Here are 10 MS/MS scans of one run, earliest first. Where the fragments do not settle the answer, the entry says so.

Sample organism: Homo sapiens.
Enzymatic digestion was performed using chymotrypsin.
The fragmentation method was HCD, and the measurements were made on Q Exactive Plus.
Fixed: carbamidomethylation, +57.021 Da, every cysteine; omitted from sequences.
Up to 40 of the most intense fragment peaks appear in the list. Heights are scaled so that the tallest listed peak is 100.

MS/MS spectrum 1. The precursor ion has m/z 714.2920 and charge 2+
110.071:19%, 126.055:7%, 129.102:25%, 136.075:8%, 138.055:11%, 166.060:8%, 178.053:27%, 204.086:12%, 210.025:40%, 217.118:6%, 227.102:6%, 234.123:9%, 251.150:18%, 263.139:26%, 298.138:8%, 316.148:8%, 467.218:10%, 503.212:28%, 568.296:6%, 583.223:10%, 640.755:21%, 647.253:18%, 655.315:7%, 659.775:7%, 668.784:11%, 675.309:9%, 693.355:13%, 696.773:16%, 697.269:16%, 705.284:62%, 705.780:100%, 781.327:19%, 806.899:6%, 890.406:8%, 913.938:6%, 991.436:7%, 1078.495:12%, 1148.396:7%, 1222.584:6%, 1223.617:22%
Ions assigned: y2 at 263.139, b8^2 at 503.212, b9^2 at 583.223, b5 at 647.253, p-H2O^2 at 705.284, p-NH3^2 at 705.780, y6 at 781.327, b7 at 890.406
What it could be:
#1 QCSRDSRDCPF (65%)

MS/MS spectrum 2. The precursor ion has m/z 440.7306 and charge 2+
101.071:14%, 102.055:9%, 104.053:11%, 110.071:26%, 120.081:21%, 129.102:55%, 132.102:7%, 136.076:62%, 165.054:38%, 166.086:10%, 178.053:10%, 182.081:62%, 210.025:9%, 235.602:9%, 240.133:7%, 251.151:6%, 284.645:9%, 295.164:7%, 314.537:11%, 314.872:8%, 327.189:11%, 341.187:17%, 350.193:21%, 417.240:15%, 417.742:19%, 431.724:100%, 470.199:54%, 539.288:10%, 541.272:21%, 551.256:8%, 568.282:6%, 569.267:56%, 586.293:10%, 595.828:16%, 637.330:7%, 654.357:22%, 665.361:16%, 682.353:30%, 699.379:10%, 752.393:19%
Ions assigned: a1 at 101.071, imm Y at 136.076, y1 at 182.081, b4-NH3^2 at 235.602, b5-H2O^2 at 284.645, y2 at 295.164, b6-H2O^2 at 341.187, b6^2 at 350.193, p-H2O^2 at 431.724, b4-NH3 at 470.199, b5-H2O at 568.282, b5-NH3 at 569.267, b5 at 586.293, y5 at 665.361, b6-NH3 at 682.353, b6 at 699.379, y6 at 752.393
What it could be:
#1 QSDRVLY (85%)
Molecular formula: C38H61N11O13
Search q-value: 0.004
Protein's organism: Homo sapiens

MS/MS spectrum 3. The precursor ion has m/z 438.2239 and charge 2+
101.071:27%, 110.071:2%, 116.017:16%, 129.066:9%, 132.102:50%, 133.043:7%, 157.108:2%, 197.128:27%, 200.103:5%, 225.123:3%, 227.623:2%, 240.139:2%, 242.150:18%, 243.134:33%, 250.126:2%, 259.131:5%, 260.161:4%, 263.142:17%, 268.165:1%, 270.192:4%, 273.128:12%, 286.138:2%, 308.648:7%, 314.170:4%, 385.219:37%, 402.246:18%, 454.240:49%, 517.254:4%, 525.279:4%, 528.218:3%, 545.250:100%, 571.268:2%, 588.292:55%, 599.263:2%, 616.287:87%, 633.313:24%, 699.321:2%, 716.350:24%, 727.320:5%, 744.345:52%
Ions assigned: imm Q at 101.071, y1 at 132.102, imm C(cam) at 133.043, internal AQ at 200.103, y2-H2O at 242.150, y2-NH3 at 243.134, y2 at 260.161, b2 at 270.192, b4^2 at 273.128, b5^2 at 308.648, y3-NH3 at 314.170, b3 at 385.219, a4 at 517.254, b4-NH3 at 528.218, b4 at 545.250, a5 at 588.292, b5-NH3 at 599.263, b5 at 616.287, a6 at 716.350, b6-NH3 at 727.320, b6 at 744.345
What it could be:
#1 RLDCAQL (90%)
Molecular formula: C35H62N12O12S
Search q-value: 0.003
Protein's organism: Homo sapiens

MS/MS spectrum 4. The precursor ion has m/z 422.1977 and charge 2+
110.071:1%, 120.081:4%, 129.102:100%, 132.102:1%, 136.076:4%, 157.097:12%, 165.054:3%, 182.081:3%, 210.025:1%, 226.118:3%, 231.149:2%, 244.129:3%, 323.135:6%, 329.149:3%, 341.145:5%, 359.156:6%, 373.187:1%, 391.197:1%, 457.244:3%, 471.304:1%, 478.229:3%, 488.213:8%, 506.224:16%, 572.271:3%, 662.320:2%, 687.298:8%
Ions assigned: imm F at 120.081, a2 at 129.102, imm Y at 136.076, b2 at 157.097, y1 at 182.081, a3 at 244.129, y2 at 329.149, internal DDK at 359.156, internal DKF at 391.197, y3 at 457.244, internal DDKF at 506.224, y4 at 572.271, b6 at 662.320, y5 at 687.298
What it could be:
#1 GVDDKFY (95%)
Molecular formula: C39H54N8O13
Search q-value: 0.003
Protein's organism: Homo sapiens

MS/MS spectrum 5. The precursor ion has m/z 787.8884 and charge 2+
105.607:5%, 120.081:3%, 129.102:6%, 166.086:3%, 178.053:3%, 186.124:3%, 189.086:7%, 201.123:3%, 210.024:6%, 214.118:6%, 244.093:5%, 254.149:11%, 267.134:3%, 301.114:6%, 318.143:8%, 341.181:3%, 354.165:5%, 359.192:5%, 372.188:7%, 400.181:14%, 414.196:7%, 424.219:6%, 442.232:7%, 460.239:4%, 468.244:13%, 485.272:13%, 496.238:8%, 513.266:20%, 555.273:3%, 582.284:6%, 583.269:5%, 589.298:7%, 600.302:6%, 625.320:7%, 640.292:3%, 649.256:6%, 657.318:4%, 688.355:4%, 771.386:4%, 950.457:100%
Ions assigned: none made
What it could be: unassigned

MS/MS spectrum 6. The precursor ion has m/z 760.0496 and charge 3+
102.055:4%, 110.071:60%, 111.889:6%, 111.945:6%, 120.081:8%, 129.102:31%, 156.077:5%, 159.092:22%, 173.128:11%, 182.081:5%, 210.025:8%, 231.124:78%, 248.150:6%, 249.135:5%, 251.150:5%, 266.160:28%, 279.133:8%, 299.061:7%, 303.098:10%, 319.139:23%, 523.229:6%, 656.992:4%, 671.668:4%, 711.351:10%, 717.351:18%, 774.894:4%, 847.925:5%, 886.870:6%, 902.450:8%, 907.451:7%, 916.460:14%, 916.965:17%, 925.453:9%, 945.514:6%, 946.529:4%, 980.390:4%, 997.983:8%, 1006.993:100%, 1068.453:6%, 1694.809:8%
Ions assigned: imm E at 102.055, imm H at 110.071, imm F at 120.081, y1 at 182.081, b2-H2O at 248.150, b2-NH3 at 249.135, internal LH at 251.150, b2 at 266.160, y2 at 319.139, y4 at 523.229, y17^3 at 671.668, y18^3 at 717.351, y17-H2O^2 at 997.983, y17^2 at 1006.993, y9 at 1068.453
What it could be:
#1 KHPNIVRLHDSISEEGFHY (90%)
Molecular formula: C102H152N30O30
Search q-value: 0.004

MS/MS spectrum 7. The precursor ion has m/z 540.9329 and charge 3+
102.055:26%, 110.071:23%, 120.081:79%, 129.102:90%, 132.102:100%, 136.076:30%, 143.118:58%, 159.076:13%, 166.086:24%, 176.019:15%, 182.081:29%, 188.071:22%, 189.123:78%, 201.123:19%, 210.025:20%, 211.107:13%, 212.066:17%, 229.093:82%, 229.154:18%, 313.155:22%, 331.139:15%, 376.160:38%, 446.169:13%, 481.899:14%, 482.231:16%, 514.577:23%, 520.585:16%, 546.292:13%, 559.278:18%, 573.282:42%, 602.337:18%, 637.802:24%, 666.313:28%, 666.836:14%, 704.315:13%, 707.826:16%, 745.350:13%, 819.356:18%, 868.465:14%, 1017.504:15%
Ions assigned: imm E at 102.055, y1 at 132.102, y2 at 189.123, b10^2 at 573.282, b11^2 at 637.802, b12^2 at 666.313, b13-H2O^2 at 707.826, b14^2 at 745.350
What it could be:
#1 KDALDRSMVEEGTGL (90%)
Molecular formula: C66H113N19O26S
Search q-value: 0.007
Protein's organism: Homo sapiens

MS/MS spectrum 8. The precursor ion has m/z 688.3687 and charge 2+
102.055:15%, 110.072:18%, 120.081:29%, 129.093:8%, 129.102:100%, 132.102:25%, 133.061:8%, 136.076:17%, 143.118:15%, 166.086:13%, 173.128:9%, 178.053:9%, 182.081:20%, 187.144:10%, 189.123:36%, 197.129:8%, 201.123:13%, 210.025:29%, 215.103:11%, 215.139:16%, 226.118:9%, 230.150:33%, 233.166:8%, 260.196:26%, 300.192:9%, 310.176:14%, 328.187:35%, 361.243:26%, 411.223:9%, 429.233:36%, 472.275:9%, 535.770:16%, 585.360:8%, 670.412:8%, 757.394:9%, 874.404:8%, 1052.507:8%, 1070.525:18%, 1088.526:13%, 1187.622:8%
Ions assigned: imm E at 102.055, y1 at 132.102, a2 at 187.144, y2 at 189.123, b2-H2O at 197.129, b2 at 215.139, b4 at 472.275, b10-H2O^2 at 535.770, b5 at 585.360, b10-H2O at 1070.525, b11 at 1187.622
What it could be:
#1 LTKELGDTETVGL (99%)
Molecular formula: C59H102N14O23
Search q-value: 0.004
Protein's organism: Homo sapiens

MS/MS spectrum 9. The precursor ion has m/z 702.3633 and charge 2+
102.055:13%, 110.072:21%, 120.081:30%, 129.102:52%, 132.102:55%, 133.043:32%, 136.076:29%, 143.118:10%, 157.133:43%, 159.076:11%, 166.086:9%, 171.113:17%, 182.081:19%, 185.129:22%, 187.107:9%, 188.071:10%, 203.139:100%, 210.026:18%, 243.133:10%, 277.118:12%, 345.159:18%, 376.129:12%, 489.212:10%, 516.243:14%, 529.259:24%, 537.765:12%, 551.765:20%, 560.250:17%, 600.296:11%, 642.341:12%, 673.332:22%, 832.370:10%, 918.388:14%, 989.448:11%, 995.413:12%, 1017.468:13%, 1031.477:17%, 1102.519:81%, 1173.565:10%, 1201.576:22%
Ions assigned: y1 at 132.102, imm C(cam) at 133.043, internal AV-CO at 143.118, a2 at 157.133, internal AV at 171.113, b2 at 185.129, y2 at 203.139, b3 at 345.159, internal CSQ at 376.129, internal LCSQ at 489.212, b9^2 at 516.243, b10^2 at 551.765, b5 at 560.250, b6 at 673.332, b9 at 1031.477, b10 at 1102.519, b11 at 1201.576
What it could be:
#1 ALCSQLKDDAVAL (98%)
Molecular formula: C59H102N16O21S
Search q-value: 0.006
Protein's organism: Homo sapiens

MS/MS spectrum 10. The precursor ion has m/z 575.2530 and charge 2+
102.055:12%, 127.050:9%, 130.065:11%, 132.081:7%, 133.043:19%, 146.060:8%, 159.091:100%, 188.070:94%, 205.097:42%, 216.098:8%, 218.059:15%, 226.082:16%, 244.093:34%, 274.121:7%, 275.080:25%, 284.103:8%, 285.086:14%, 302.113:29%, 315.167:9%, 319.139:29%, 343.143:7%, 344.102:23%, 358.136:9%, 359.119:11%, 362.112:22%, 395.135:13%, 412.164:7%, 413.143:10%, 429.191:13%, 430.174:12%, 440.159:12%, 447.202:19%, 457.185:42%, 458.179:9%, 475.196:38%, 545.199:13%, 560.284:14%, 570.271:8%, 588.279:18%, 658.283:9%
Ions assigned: imm E at 102.055, a1 at 133.043, imm W at 159.091, y1 at 205.097, internal NE-CO at 216.098, b2 at 218.059, internal NE-H2O at 226.082, internal NE at 244.093, b3 at 275.080, y2-NH3 at 302.113, internal GGSL at 315.167, y2 at 319.139, b4-H2O at 344.102, internal NEN at 358.136, b4 at 362.112, y3-H2O at 430.174, a5 at 447.202, b5-H2O at 457.185, b5 at 475.196, y4-NH3 at 545.199, a6 at 560.284, b6-H2O at 570.271, b6 at 588.279, y5-NH3 at 658.283
What it could be:
#1 CGGSLINENW (99%)
Molecular formula: C48H72N14O17S
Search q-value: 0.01
Protein's organism: Bos taurus